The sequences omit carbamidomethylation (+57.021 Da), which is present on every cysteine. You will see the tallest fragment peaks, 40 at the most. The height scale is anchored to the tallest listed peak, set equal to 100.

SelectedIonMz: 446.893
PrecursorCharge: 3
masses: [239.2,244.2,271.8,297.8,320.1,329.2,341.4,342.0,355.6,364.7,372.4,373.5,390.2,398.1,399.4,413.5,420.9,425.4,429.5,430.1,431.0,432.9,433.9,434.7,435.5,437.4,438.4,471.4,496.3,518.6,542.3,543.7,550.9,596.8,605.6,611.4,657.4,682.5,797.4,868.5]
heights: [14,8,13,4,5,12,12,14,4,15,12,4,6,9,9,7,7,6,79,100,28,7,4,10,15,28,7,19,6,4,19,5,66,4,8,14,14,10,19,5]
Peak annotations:
mz,ion
244.2,y2 +PK
372.4,y3 +K
471.4,y4 +V
271.8,y5++ +A
657.4,y6 +D
329.2,y6++
364.7,y7++ +A
550.9,y11++
239.2,b2 +TH
496.3,b5 +GAE
611.4,b6 +D
342.0,b7++ +A
797.4,b8 +D
399.4,b8++
868.5,b9 +A
434.7,b9++
596.8,b12++ +VKP
390.2,b8-H2O++
373.5,y3 iso1
Proposed peptide: THGAEDADAVKPK - 99%
PTMs: none | Molecular formula: C56H91N17O21 | Monoisotopic mass: 1337.6575 Da | Backbone bonds with an ion: 9 of 12 | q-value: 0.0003 | Neutral mass: 1337.657 Da

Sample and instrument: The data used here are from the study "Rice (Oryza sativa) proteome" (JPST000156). Taxonomy: Oryza sativa. Recorded for this sample: material: undifferentiated cultured cells; extract: tryptic digest. Peptides were produced with trypsin as the protease. The instrument used was LTQ Orbitrap. The fragment scans are low resolution (about ±0.5 m/z).